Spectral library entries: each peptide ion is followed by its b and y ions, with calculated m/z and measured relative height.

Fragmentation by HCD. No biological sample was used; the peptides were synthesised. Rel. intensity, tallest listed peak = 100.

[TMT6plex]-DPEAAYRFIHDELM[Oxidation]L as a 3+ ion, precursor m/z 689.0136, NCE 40
646.845,100 [b9(2+)]
345.197,78 [b1]
772.888,60 [b11(2+)]
516.769,34 [b7(2+)]
590.303,33 [b8(2+)]
837.410,27 [b12(2+)]
571.292,26 [b3]
715.375,21 [b10(2+)]
279.137,17 [y2]
642.330,15 [b4]
713.367,12 [b5]
442.250,6 [b2]
132.102,3 [y1]
392.221,3 [y3]
876.430,3 [b6]
893.952,3 [b13(2+)]

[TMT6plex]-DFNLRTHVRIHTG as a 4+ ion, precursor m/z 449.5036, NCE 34
540.309,100 [b11(3+)]
345.197,69 [b1]
456.928,53 [b9(3+)]
177.087,42 [y2]
557.304,30 [b7(2+)]
494.623,21 [b10(3+)]
492.266,20 [b2]
438.250,15 [b5(2+)]
595.349,15 [y10(2+)]
741.431,13 [b10(2+)]
606.308,12 [b3]
606.838,8 [b8(2+)]
488.774,6 [b6(2+)]
583.331,6 [y5]
460.757,5 [y8(2+)]
484.272,5 [y12(3+)]
314.146,3 [y3]
371.872,3 [b7(3+)]
410.233,3 [y7(2+)]

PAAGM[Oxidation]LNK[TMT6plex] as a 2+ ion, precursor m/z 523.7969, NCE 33
490.319,100 [y2]
603.403,95 [y3]
376.276,75 [y1]
169.097,73 [b2]
240.134,55 [b3]
878.497,46 [y6]
807.460,39 [y5]
750.438,28 [y4]
444.191,22 [b5]
297.156,20 [b4]
439.752,20 [y6(2+)]
475.271,20 [y7(2+)]

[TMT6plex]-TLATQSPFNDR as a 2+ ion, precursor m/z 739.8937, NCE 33
175.119,100 [y1]
331.218,53 [b1]
444.302,34 [b2]
515.339,32 [b3]
831.477,25 [b6]
616.387,20 [b4]
744.445,20 [b5]
648.310,14 [y5]
735.342,12 [y6]
964.448,9 [y8]
290.146,8 [y2]
1035.485,8 [y9]
404.189,5 [y3]
1148.569,5 [y10]
1304.668,5 [b10]
863.401,4 [y7]

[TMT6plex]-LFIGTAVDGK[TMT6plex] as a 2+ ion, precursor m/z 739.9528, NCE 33
433.297,100 [y2]
343.254,54 [b1]
490.323,51 [b2]
603.407,29 [b3]
876.499,28 [y7]
1046.608,23 [b8]
548.324,18 [y3]
1136.651,16 [y9]
718.430,14 [y5]
989.583,13 [y8]
647.393,10 [y4]
660.428,9 [b4]
761.476,9 [b5]
832.513,9 [b6]
376.276,7 [y1]
819.477,7 [y6]
931.581,6 [b7]
1103.630,1 [b9]

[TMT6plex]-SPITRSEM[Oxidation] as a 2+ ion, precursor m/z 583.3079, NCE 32
500.785,100 [b7(2+)]
317.202,65 [b1]
849.413,64 [y7]
527.339,37 [b3]
166.053,29 [y1]
392.748,27 [b5(2+)]
628.387,20 [b4]
436.264,10 [b6(2+)]
382.128,6 [y3]
639.277,5 [y5]
1000.562,5 [b7]
295.096,4 [y2]
425.210,3 [y7(2+)]
752.361,3 [y6]

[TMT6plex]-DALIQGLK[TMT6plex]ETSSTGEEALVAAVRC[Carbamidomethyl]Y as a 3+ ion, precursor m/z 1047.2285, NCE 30
1151.631,100 [b18(2+)]
713.937,71 [b9(2+)]
1201.165,69 [b19(2+)]
1059.570,59 [b16(2+)]
1095.089,57 [b17(2+)]
649.416,51 [b8(2+)]
345.197,49 [b1]
739.356,49 [y6]
807.977,49 [b11(2+)]
642.402,48 [b4]
902.017,45 [b13(2+)]
764.461,43 [b10(2+)]
995.049,43 [b15(2+)]
529.318,38 [b3]
851.493,37 [b12(2+)]
1022.545,32 [y9]
1249.642,31 [y21(2+)]
838.424,30 [y7]
498.213,29 [y3]
1236.683,28 [b20(2+)]
1306.184,27 [y22(2+)]
416.234,26 [b2]
668.318,26 [y5]
1100.559,24 [y18(2+)]
770.461,23 [b5]
1185.612,23 [y20(2+)]
930.528,17 [b14(2+)]
951.508,17 [y8]
1398.244,16 [y24(2+)]
597.281,13 [y4]

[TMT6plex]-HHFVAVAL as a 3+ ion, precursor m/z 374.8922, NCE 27
411.235,100 [b5(2+)]
375.716,53 [b4(2+)]
326.182,45 [b3(2+)]
132.102,22 [y1]
504.288,14 [b2]
252.648,12 [b2(2+)]
460.769,9 [b6(2+)]
203.139,7 [y2]
367.229,5 [b1]
651.356,3 [b3]
821.462,3 [b5]
496.287,1 [b7(2+)]
750.425,1 [b4]

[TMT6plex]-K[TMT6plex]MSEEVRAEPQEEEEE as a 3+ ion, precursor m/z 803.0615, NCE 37
148.060,100 [y1]
759.921,54 [b9(2+)]
532.297,41 [b5(2+)]
936.998,31 [b12(2+)]
467.775,28 [b4(2+)]
872.477,28 [b11(2+)]
1001.519,28 [b13(2+)]
659.881,26 [b7(2+)]
294.218,24 [b1(2+)]
587.428,24 [b1]
581.831,19 [b6(2+)]
359.738,15 [b2(2+)]
1063.586,15 [b5]
1066.041,15 [b14(2+)]
403.254,13 [b3(2+)]
277.103,11 [y2]
695.400,7 [b8(2+)]
808.448,7 [b10(2+)]
889.342,7 [y7]
934.543,7 [b4]
718.469,6 [b2]
1162.654,4 [b6]
1344.591,4 [y11]
406.146,2 [y3]

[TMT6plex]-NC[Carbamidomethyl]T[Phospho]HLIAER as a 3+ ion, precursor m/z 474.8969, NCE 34
488.283,100 [y4]
601.367,59 [y5]
375.199,41 [y3]
175.119,25 [y1]
411.662,15 [b4(2+)]
344.213,9 [b1]
369.716,7 [y6(2+)]
504.244,7 [b2]
304.162,4 [y2]
468.204,4 [b5(2+)]
738.426,4 [y6]
301.187,1 [y5(2+)]

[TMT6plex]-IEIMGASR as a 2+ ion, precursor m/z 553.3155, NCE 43
472.297,100 [b2]
175.119,70 [y1]
585.381,66 [b3]
773.443,47 [b5]
634.334,36 [y6]
343.254,35 [b1]
763.377,31 [y7]
716.421,22 [b4]
390.210,17 [y4]
521.250,16 [y5]
844.480,13 [b6]
262.151,9 [y2]
333.188,5 [y3]

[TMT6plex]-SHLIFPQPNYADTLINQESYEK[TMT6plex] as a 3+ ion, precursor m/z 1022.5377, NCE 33
827.498,100 [b5]
680.429,81 [b4]
1052.609,56 [b7]
1126.558,52 [y7]
755.414,48 [y4]
567.345,38 [b3]
884.456,37 [y5]
376.276,36 [y1]
713.888,28 [b10(2+)]
505.318,26 [y2]
806.920,26 [b12(2+)]
1239.642,26 [y8]
632.356,25 [b9(2+)]
857.444,25 [b13(2+)]
668.382,22 [y3]
526.808,21 [b7(2+)]
1012.515,18 [y6]
454.261,16 [b2]
749.406,15 [b11(2+)]
414.252,11 [b5(2+)]
340.718,9 [b4(2+)]
913.986,7 [b14(2+)]
1352.726,6 [y9]
462.779,4 [b6(2+)]
1007.502,4 [y15(2+)]
1453.774,4 [y10]
1568.801,4 [y11]
284.176,3 [b3(2+)]
317.202,3 [b1]
924.550,3 [b6]
1263.705,3 [b9]
575.335,2 [b8(2+)]
970.528,2 [b15(2+)]
1027.549,2 [b16(2+)]
1426.768,2 [b10]
506.761,1 [y6(2+)]
563.783,1 [y7(2+)]
727.390,1 [y10(2+)]
1120.058,1 [y17(2+)]
1193.592,1 [y18(2+)]
1497.805,1 [b11]
1612.832,1 [b12]
1639.838,1 [y12]

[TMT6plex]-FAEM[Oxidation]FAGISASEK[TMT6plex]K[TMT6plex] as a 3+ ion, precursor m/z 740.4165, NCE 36
577.318,100 [b3]
1107.677,94 [y6]
377.239,72 [b1]
554.342,69 [y6(2+)]
448.276,61 [b2]
639.395,59 [y8(2+)]
674.914,55 [y9(2+)]
376.276,53 [y1]
748.448,53 [y10(2+)]
1277.783,51 [y8]
724.354,50 [b4]
949.608,50 [y4]
367.270,46 [y2(2+)]
510.826,40 [y5(2+)]
475.308,37 [y4(2+)]
1020.645,36 [y5]
733.534,30 [y2]
610.884,24 [y7(2+)]
1348.820,23 [y9]
922.487,21 [b13(2+)]
922.005,19 [y13(2+)]
431.792,18 [y3(2+)]
862.576,18 [y3]
871.422,17 [b5]
942.459,14 [b6]
886.487,10 [y12(2+)]
1220.761,10 [y7]
821.966,9 [y11(2+)]
1495.888,9 [y10]
1843.004,8 [y13]
1112.565,7 [b8]
1843.966,7 [b13]

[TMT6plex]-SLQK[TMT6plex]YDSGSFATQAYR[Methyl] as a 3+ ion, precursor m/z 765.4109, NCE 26
597.350,100 [b6(2+)]
1101.532,21 [y10]
189.135,11 [y1]
972.017,9 [b14(2+)]
458.305,7 [b4(2+)]
539.837,7 [b5(2+)]
640.866,7 [b7(2+)]
786.427,6 [b10(2+)]
821.946,6 [b11(2+)]
1053.549,6 [b15(2+)]
669.377,5 [b8(2+)]
712.893,5 [b9(2+)]
723.378,4 [y6]
936.499,4 [b13(2+)]
430.286,3 [b2]
989.515,3 [y15(2+)]
317.202,2 [b1]
558.345,2 [b3]
652.341,2 [y5]
868.944,2 [y13(2+)]
870.447,2 [y7]
872.470,2 [b12(2+)]
1014.500,2 [y9]
932.973,1 [y14(2+)]